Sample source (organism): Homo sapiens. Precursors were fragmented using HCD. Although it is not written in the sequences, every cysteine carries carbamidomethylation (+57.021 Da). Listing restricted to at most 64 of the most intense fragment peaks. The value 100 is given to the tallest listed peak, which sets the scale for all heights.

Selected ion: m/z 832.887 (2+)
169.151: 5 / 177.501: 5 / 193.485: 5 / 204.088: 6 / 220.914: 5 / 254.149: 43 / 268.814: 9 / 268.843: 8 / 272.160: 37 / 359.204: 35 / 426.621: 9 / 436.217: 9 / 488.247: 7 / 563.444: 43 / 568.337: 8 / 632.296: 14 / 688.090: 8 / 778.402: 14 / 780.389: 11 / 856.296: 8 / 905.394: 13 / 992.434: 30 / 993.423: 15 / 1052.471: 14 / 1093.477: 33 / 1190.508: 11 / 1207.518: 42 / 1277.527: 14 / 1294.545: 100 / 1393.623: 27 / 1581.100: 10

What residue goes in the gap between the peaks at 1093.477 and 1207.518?
The residue matching the gap of 114.041 is asparagine (N), residue mass 114.043.

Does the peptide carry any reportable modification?
Yes. What should be reported: deamidation on Q14.

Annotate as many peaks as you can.
- 254.149: b3-H2O
- 272.160: b3
- 359.204: y3
- 488.247: y4
- 632.296: y6
- 905.394: y9
- 992.434: y10
- 1093.477: y11
- 1190.508: y12-NH3
- 1207.518: y12
- 1277.527: y13-NH3
- 1294.545: y13
- 1393.623: y14

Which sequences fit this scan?
ASLVSNTSSGEGSQ(deam)PSR
P(correct): 99%

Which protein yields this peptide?
Ubiquilin-1 (UBQLN1, Q9UMX0), residues 297 to 313.

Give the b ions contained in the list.
b3.